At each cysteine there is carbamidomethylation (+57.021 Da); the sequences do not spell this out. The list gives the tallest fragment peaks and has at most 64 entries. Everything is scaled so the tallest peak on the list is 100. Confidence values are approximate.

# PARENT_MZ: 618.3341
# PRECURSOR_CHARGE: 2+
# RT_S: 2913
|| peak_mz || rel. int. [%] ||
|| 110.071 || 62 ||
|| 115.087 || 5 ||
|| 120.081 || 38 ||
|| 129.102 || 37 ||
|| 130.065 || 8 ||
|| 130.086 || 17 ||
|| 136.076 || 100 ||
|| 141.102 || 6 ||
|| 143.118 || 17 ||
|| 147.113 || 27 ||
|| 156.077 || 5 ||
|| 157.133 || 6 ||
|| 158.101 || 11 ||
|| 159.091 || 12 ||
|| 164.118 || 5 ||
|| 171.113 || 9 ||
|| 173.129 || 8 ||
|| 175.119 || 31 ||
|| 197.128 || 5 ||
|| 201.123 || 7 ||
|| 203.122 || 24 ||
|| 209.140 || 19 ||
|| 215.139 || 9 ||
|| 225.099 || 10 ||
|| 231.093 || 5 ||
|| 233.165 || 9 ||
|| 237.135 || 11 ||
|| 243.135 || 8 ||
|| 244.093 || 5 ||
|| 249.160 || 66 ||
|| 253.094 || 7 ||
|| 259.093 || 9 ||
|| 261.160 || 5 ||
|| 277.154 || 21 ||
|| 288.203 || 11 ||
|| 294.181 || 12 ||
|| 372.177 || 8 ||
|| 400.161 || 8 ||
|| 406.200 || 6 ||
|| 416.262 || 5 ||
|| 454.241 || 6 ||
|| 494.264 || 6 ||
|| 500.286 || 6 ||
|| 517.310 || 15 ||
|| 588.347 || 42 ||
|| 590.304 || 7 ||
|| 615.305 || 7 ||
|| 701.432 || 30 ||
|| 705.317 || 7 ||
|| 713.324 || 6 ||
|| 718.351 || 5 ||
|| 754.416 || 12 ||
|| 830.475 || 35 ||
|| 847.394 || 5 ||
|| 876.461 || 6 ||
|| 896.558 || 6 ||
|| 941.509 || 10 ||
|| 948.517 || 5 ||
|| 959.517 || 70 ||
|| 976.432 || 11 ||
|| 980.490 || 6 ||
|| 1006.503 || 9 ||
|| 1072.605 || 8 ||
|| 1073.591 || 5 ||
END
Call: YLEEIATQIR, probability 99%
Modifications: none
Formula: C55H90N14O18
Matched intensity: 49%
Cleavages seen: 9 of 9
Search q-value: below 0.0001
Protein: ATP-dependent 6-phosphofructokinase, platelet type (PFKP, P47859)
Position in protein: 487-496
Species: Oryctolagus cuniculus
Measured neutral mass: 1234.654 Da
Peak annotations: 136.08 is imm. Y, 959.52 is y8, 249.16 is a2, 588.35 is y5, 830.48 is y7, 175.12 is y1, 701.43 is y6, 277.15 is b2, 517.31 is y4, 288.20 is y2, 941.51 is y8-H2O, 259.09 is int EE, 215.14 is int LE-CO, 1072.61 is y9, 372.18 is int LEE, 243.14 is int LE, 500.29 is y4-NH3, 406.20 is b3, 416.26 is y3

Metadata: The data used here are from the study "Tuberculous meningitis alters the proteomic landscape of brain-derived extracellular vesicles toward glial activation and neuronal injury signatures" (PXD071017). The sample comes from Oryctolagus cuniculus. Proteins were digested with trypsin. Mass spectrometer: Orbitrap Exploris 240.